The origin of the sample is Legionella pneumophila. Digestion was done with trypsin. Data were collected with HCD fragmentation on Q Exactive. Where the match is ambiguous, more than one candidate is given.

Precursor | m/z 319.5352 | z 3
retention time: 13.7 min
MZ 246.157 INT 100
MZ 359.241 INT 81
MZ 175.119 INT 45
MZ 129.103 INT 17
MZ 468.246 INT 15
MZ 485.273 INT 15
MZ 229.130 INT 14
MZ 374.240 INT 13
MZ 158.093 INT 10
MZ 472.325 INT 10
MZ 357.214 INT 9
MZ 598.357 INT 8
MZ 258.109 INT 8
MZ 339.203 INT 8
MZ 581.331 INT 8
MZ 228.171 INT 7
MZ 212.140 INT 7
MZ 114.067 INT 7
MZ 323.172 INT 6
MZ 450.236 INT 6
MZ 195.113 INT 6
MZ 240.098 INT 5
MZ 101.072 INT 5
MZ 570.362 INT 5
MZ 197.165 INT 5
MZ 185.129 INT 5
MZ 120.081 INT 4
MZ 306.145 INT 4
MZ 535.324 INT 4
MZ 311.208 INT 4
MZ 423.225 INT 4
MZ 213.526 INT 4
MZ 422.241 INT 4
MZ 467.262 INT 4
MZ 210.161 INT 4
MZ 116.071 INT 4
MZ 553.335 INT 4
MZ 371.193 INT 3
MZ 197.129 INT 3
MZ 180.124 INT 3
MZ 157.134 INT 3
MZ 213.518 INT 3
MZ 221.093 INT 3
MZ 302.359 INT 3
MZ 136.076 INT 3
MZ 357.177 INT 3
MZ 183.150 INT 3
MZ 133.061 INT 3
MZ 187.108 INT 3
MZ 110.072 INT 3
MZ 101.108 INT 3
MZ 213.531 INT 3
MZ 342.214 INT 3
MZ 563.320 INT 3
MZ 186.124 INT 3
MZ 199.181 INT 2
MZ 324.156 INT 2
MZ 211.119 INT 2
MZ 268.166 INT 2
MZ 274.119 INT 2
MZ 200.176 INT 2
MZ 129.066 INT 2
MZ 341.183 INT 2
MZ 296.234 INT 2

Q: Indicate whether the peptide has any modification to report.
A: No reportable modification.

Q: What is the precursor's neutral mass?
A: The neutral mass is 955.584 Da, from (m/z − 1.00728) × 3.

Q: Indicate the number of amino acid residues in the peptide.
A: The peptide is 8 residues long.

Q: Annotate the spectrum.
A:
ion	m/z
y1	175.119
y2	246.157
y3	359.241
y3²⁺	180.124
y4	472.325
b2	228.171
b3	357.214
b4	485.273
b5	598.357
y1-NH3	158.093
y2-NH3	229.130
y3-NH3	342.214
b2-H2O	210.161
b3-H2O	339.203
b4-H2O	467.262
b4-NH3	468.246
b5-NH3	581.331
a1	101.108
a2	200.176
a5	570.362
internal IA-CO	157.134
internal IA	185.129
internal EQ-H2O	240.098
internal EQ	258.109
internal VEQ	357.177
internal EQL	371.193
imm. Q	101.072

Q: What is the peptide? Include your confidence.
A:
- KVEQLIAR (very strong, 99%)

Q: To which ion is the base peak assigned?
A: The peak at m/z 246.157 is assigned to y2, which represents the last 2 residues (AR), charge 1+.

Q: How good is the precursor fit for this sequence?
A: Theoretical m/z 319.5344; mass error +2.4 ppm.

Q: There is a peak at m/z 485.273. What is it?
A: Ion: b4. m/z: 485.273. Corresponds to the first 4 residues (KVEQ), charge 1+.